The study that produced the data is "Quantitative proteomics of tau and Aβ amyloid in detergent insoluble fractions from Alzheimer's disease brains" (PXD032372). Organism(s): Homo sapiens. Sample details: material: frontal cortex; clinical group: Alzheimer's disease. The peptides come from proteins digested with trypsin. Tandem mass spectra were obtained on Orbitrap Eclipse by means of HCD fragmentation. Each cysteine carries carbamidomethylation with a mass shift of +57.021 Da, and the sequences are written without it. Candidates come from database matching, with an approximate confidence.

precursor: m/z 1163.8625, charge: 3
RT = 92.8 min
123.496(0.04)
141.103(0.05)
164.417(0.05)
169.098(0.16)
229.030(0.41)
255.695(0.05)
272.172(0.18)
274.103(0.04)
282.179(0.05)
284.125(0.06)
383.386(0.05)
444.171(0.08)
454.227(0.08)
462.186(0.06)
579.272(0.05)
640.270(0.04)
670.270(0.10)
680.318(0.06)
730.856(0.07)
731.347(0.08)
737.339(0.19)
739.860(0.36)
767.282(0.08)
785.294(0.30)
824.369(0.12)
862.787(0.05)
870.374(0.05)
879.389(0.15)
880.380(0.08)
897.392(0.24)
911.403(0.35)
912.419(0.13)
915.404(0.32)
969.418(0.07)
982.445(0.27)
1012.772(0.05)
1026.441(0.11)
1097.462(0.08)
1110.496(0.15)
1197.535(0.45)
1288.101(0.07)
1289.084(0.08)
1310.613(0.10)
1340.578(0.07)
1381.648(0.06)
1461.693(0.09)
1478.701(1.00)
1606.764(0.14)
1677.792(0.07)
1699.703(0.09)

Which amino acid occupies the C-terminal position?
R (arginine).

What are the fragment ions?
m/z 272.17: y2
m/z 579.27: y4
m/z 680.32: y5
m/z 737.34: y6
m/z 824.37: y7
m/z 911.40: y8
m/z 982.45: y9
m/z 1110.50: y10
m/z 1197.54: y11
m/z 1310.61: y12
m/z 1381.65: y13
m/z 1478.70: y14
m/z 739.86: y14 2+
m/z 1606.76: y16
m/z 1677.79: y17
m/z 1288.10: y26 2+
m/z 274.10: b3
m/z 462.19: b5
m/z 915.40: b10
m/z 1340.58: b15
m/z 1699.70: b18
m/z 1461.69: y14-NH3
m/z 730.86: y14-H2O 2+
m/z 731.35: y14-NH3 2+
m/z 444.17: b5-H2O
m/z 897.39: b10-H2O
m/z 141.10: int PA-CO
m/z 169.10: int PA
m/z 282.18: int PAL
m/z 284.13: int PAD
m/z 454.23: int PADGL

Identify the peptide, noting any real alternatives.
{"SEGSTPADGLPGEAAEDDLAGAPALSQASSGTCFPR": "very high"}

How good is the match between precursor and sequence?
Calculation gives m/z 1163.8619, hence an error of +0.5 ppm.

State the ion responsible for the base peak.
m/z 1478.701 is identified as y14, representing the last 14 residues (PALSQASSGTCFPR), charge 1+.